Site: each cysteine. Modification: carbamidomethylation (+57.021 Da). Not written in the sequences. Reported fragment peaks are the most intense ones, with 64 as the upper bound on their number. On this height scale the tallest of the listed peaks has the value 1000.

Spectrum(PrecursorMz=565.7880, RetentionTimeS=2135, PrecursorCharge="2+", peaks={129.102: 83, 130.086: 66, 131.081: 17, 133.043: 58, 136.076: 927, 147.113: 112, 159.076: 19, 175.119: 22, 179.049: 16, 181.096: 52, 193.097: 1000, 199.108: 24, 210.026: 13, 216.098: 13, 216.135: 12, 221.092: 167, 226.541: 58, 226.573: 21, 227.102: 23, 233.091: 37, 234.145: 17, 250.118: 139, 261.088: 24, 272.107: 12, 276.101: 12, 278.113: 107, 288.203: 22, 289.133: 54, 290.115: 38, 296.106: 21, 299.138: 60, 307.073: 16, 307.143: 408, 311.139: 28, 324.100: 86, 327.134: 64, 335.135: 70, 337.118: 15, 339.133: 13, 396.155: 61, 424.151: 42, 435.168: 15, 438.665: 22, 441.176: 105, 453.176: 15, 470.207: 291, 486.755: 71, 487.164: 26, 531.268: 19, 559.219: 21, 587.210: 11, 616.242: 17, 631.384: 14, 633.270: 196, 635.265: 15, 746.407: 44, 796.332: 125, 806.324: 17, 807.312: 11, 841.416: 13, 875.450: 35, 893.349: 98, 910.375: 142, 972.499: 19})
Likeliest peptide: ASPEDGGLGLSK (90%)
Elemental formula: C47H79N13O19
Error: -0.1 ppm
Explained intensity: 9%
Bond coverage: 6 of 11
Observed mass: 1129.561 Da
Order not fixed by the main ion series: A1-S2, G6-L10
Peak assignments: y1 = 147.11, y1-H2O = 129.10, y10++ = 486.76, y1-NH3 = 130.09, y8 = 746.41, y9 = 875.45, b2 = 159.08, y10 = 972.50, y2 = 234.15, a2 = 131.08, y7 = 631.38, y2-H2O = 216.14

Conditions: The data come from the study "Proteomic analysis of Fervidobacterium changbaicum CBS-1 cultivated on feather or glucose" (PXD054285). Sample source (organism): Fervidobacterium changbaicum. Sample details: strain: CBS-1; genome: CP026721. The peptides result from digestion with trypsin. Note that the instrument was Orbitrap Exploris 480.